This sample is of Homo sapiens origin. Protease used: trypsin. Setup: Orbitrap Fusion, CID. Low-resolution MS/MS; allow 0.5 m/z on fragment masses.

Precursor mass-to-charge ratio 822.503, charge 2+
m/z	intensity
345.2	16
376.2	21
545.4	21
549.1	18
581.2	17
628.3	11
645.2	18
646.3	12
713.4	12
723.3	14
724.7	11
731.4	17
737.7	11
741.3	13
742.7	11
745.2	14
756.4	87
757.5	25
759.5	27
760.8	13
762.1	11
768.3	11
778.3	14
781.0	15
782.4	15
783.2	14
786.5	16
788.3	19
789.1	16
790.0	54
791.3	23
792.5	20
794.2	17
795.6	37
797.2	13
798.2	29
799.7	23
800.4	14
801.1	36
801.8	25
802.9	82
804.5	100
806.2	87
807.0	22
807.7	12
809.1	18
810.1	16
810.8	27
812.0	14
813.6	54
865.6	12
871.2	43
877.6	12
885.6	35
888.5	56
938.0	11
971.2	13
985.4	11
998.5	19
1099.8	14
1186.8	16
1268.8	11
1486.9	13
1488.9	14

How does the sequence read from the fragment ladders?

Neutral precursor mass: 1642.991 Da, from m/z 822.503 at charge 2+.

y fragments, read from the C-terminus, starting with one water and one proton (19.018):
y1 376.2: +357.2 = K(+229.16)
y ion 756.4: +380.2 = a gap of unknown composition
y ion 885.6: +129.2 = E
y ion 998.5: +112.9 = L/I
y ion 1099.8: +101.3 = T
y ion 1186.8: +87.0 = S
MH+ exceeds the last y ion by 457.2, corresponding to a gap consistent with D + L/I, or E + V, or M + P, or N + N, after taking off the terminal +229.16

In the b series, reading runs from the N-terminus and begins at a proton (1.007):
b1 345.2: +344.2 = D with the terminal +229.16
b3 545.4: +200.2 = a gap consistent with A + E, or L/I + S, or T + V
b5 759.5: +214.1 = a gap consistent with D + V, or L/I + T
b6 888.5: +129.0 = E
b7 985.4: +96.9 = P
b9 1268.8: +283.4 = a gap consistent with P + W
Spacing between the final b ion and MH+ minus water: 357.2 = K(+229.16)

From b 345.2, y 1186.8 and the neutral mass: 113.0 = L/I

What the steps support is [TMT6plex]-DLSTLEP(283.4 Da)K[TMT6plex]; they leave the rest open. Each L may be isoleucine.

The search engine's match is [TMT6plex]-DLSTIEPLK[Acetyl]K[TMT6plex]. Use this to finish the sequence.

- LK[Acetyl]: calculated 283.190, observed 283.4
Total: 1642.991 Da calculated, 1642.991 Da from the precursor.

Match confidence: probable
Also possible: [TMT6plex]-DISTLEPLK[Acetyl]K[TMT6plex] (unlikely)
Fragment assignments for the leading candidate: b1 345.2, y1 376.2, b3 545.4, b4-18 628.3, b5-18 741.3, y4 756.4, y4 M+1 757.5, b5 759.5, prec-18(2+) 813.6, y5 885.6, b6 888.5, b7 985.4, y6 998.5, y7 1099.8, y8 1186.8, b9 1268.8